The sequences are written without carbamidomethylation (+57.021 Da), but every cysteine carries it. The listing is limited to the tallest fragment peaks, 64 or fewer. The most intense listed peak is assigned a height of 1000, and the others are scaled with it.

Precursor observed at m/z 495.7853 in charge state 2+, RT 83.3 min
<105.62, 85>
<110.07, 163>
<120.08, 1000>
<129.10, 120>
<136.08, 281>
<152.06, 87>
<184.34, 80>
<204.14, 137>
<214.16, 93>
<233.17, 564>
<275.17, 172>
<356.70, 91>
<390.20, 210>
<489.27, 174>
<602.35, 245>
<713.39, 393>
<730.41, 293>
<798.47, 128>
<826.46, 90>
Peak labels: [(204.14, "y2 +GK"), (275.17, "y3 +A"), (390.20, "y4 +D"), (489.27, "y5 +V"), (602.35, "y6 +L"), (730.41, "y7 +Q"), (129.10, "y1-H2O"), (713.39, "y7-NH3"), (356.70, "y7-H2O(2+)"), (826.46, "b8-H2O"), (233.17, "a2"), (120.08, "F immonium")]
Candidates, best first: {"FLQLVDAGK": "99%"}
PTMs: none
Calculated monoisotopic mass: 989.5546 Da
Intensity explained: 79%
Bonds covered: 6 of 8
From protein: Leucine-rich PPR motif-containing protein, mitochondrial (LRPPRC, P42704)
Protein's organism: Homo sapiens
Specificity: one end was not made by the enzyme

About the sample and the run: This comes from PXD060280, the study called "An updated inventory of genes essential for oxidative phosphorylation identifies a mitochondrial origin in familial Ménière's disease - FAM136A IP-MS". The specimen is from Homo sapiens. Digested with trypsin. The mass spectrometer used was Orbitrap Exploris 480, with HCD as the fragmentation method.